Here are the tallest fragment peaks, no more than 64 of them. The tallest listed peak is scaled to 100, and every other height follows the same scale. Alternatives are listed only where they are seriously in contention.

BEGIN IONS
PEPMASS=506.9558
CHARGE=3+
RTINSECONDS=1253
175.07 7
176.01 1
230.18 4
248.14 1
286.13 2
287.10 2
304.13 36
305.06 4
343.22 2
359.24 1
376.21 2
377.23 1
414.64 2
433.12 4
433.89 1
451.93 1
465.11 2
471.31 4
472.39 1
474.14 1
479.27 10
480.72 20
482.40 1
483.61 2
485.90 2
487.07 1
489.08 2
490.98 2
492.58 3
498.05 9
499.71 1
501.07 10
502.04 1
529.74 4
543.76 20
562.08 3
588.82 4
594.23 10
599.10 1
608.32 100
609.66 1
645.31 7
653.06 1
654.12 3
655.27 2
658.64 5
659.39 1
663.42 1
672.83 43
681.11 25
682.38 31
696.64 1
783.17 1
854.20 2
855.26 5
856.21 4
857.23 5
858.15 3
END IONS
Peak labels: y1 at 175.07; y2 at 304.13; y3 at 433.12; y4 at 562.08; y7(2+) at 588.82; b2 at 471.31; b4(2+) at 479.27; b5(2+) at 543.76; b6(2+) at 608.32; b7(2+) at 672.83; p-18(3+) at 501.07; b2 13C at 472.39
Best candidate: (+229.16)-LQK(+229.16)EEEER (secure, 99%)
PTMs: a TMT 6/10/11-plex tag on the N-terminus and a TMT 6/10/11-plex tag on K3; Calculated mass: 1517.8455 Da; Mass error: +0.0 ppm; Explained intensity: 57%; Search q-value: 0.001; Protein's organism: Mus musculus; Observed mass: 1517.846 Da

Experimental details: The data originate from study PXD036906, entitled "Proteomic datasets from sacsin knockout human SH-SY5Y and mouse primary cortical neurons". The origin of the sample is Mus musculus. Protein cleavage by trypsin. The fragments were produced by CID. Fragments were measured at unit resolution, so match them within 0.5 m/z.